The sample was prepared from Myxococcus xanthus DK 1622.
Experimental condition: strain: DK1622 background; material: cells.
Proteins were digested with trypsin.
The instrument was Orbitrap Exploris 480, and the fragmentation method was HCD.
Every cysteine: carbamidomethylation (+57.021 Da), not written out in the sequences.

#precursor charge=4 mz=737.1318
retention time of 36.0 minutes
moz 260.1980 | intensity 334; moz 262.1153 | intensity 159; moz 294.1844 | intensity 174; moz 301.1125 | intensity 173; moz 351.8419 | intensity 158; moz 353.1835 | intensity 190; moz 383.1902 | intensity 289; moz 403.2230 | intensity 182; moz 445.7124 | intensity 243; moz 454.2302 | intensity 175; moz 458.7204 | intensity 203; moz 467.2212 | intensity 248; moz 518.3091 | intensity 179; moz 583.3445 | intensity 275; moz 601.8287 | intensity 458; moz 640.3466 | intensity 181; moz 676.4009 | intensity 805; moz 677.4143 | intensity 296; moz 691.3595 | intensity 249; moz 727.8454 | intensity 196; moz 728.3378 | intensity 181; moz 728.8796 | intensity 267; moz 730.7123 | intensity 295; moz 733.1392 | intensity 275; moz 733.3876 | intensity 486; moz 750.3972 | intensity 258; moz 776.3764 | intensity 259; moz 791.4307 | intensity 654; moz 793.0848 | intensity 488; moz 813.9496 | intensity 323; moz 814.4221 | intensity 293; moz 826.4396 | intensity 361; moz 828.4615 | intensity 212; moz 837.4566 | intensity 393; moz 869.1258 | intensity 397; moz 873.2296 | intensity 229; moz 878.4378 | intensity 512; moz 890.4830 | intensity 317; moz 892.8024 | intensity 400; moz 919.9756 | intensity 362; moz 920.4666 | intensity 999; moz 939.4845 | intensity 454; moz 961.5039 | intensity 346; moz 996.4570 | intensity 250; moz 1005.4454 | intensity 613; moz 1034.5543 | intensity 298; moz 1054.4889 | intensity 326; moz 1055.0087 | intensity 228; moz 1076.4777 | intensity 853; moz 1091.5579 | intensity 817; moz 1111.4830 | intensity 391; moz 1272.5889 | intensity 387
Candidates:
1) YVHYVNNADPVPTLTGLGGSVDPTAFLK, probability 90%
Modifications: none; Elemental formula: C135H205N33O41; Theoretical neutral mass: 2944.4971 Da; Mass error: +0.3 ppm; Intensity explained: 35%; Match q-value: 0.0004; From protein: DUF676 domain-containing protein (MXAN_6207, Q1CZ35); Residues: 261-288; Protein's organism: Myxococcus xanthus; Order not fixed by the main ion series: Y1-N6, A8-D9, P10-V11, P12-L17, G19-S20, P23-F26, L27-K28
Fragment annotation:
  260.20 y2
  676.40 y6
  791.43 y7
  890.48 y8
  1034.55 y10
  1091.56 y11
  837.46 y17^2
  776.38 b6
  445.71 b7^2
  1076.48 b9
  1272.59 b11
  828.46 y17-H2O^2
  301.11 int(NAD)
  383.19 int(ADPV)
  583.34 int(PTLTGL)